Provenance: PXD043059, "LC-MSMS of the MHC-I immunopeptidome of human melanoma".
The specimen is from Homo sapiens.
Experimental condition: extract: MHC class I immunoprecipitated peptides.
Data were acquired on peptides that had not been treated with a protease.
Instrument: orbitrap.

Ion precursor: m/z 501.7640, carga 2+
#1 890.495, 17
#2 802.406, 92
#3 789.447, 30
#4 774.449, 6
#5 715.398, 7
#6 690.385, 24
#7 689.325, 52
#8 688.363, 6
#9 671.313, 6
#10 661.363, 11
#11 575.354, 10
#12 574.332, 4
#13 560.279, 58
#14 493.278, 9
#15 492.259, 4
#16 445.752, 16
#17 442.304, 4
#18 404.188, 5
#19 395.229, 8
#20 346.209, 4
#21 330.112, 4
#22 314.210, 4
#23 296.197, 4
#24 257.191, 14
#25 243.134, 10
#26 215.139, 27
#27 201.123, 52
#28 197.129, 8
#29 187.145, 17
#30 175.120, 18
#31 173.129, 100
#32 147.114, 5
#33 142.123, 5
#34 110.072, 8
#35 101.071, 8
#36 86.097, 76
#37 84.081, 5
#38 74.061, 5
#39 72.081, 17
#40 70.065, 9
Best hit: TVIEGVNDR (firm, 98%)
Modifications: none
Theoretical neutral mass: 1001.5142 Da
Observed mass: 1001.513 Da
Residues whose order the peaks leave open: T1-V2, G5-V6, N7-D8
Fragment annotation: 72.081 = immonium V | 74.061 = a1 | 86.097 = immonium L/I | 173.129 = a2 | 175.120 = y1 | 201.123 = b2 | 243.134 = int(IE) | 296.197 = b3-H2O | 314.210 = b3 | 404.188 = y3 | 560.279 = y5 | 671.313 = y6-H2O | 689.325 = y6 | 802.406 = y7
Looks chimeric with: ITVDTKAAGK [z=2] - 147.114 = y1 | 215.139 = b2 | 346.209 = y4 | 575.354 = y6 | 789.447 = y8 | 890.495 = y9